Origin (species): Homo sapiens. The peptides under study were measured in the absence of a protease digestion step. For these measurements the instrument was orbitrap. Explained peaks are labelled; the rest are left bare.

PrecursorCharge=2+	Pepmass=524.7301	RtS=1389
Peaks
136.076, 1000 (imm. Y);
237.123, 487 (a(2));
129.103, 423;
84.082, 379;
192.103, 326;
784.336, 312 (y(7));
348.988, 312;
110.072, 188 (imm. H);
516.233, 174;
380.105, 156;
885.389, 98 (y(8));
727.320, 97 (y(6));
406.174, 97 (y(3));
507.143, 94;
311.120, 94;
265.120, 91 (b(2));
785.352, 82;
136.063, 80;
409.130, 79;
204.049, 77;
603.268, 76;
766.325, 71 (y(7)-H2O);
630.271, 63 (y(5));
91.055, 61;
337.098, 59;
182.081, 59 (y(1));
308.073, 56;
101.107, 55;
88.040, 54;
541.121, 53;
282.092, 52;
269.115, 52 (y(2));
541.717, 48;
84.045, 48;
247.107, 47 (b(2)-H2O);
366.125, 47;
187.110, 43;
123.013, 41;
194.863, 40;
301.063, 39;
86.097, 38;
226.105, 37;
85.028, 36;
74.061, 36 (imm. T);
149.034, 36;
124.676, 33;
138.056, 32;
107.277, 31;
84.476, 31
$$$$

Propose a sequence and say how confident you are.
YTGPSHHSY - high

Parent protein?
Histone acetyltransferase KAT6A (KAT6A, Q92794), residues 1978 to 1986.

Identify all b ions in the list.
b2.

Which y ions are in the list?
y1, y2, y3, y5, y6, y7 and y8.

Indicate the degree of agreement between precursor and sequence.
That is an error of +4.4 ppm, since the calculated m/z is 524.7278.